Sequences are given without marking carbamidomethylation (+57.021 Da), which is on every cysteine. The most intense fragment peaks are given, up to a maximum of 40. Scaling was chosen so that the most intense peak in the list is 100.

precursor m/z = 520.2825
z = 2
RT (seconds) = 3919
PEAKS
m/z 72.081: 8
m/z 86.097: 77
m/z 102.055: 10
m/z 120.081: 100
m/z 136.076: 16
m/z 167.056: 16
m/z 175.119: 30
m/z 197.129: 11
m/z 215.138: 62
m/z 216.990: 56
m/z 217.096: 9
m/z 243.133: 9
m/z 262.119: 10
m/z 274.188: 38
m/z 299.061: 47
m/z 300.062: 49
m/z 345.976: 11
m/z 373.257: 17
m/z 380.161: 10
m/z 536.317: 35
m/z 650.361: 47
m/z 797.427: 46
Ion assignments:
| m/z | ion |
|---|---|
| 175.119 | y1 +R |
| 274.188 | y2 +V |
| 373.257 | y3 +V |
| 536.317 | y4 +Y |
| 650.361 | y5 +N |
| 797.427 | y6 +F |
| 243.133 | b2 +EL |
| 102.055 | a1 |
| 215.138 | a2 |
| 262.119 | internal FN |
| 72.081 | immonium V |
| 86.097 | immonium L/I |
| 120.081 | immonium F |
| 136.076 | immonium Y |
Suggested sequence: ELFNYVVR
ID confidence: confident
Runners-up: n/a
Molecular formula: C49H74N12O13; Calculated mass: 1038.5498 Da; Precursor mass error: +0.6 ppm; Explained intensity: 71%; Bond coverage: 6 of 7; Species: Streptococcus mutans; Measured neutral mass: 1038.550 Da; Order not shown by the fragments: E1-L2

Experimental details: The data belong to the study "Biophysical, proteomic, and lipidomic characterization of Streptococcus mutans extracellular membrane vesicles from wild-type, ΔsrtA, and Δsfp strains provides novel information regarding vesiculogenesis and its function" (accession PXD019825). The origin of the sample is Streptococcus mutans serotype C. The sample: material: cytoplasmic membrane; medium: Terleckyj defined medium; genotype: sfp deletion. Peptides were generated by digestion with trypsin. The instrument used was Q Exactive HF.